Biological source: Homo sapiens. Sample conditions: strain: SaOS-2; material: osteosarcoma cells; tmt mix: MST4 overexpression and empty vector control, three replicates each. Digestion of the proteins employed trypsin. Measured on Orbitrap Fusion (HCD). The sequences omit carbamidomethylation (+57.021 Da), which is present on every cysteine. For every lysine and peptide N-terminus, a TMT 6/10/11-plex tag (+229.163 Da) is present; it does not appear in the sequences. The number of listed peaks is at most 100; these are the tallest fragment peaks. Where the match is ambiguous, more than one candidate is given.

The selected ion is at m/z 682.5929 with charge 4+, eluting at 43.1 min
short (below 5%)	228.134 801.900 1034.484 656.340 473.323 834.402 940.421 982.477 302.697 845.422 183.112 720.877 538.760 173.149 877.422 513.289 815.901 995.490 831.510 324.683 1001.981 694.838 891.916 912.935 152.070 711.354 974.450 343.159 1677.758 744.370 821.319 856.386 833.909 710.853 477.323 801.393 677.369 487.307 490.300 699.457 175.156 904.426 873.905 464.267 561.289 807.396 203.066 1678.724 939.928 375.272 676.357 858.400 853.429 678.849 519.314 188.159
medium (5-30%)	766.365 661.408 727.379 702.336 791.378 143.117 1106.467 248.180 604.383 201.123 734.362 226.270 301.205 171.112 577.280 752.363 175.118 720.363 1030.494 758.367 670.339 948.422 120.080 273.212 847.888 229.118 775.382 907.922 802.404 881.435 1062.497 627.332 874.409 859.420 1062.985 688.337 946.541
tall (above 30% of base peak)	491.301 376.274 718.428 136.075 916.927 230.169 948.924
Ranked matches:
- AM(ox)EVDERPTEQYSDIGGLDK	99%
Explained intensity: 64%
Protein: 26S proteasome regulatory subunit 6A (PSMC3, P17980)
Precursor neutral mass: 2726.342 Da
Fragment ions: 491.30: y2 | 376.27: y1 | 718.43: y5 | 136.08: Imm-Y | 230.17: intact tag | 948.92: b14²⁺ | 766.37: b11²⁺ | 661.41: y4 | 727.38: y11²⁺ | 702.34: b10²⁺ | 791.38: b5 | 143.12: internal-IG-CO | 604.38: y3 | 201.12: internal-EV-CO | 301.21: b1 | 171.11: internal-IG | 577.28: b3 | 273.21: a1 | 847.89: b12²⁺ | 229.12: internal-EV | 1062.50: b17²⁺ | 946.54: y7 | 228.13: internal-IGG | 940.42: b14-NH3²⁺ | 302.70: y3²⁺ | 538.76: b7²⁺ | 513.29: b3-CH4SO | 831.51: y6 | 343.16: internal-DIGG | 1677.76: b12-NH3 | 203.07: internal-SD | 939.93: b14-H2O²⁺ | 676.36: b4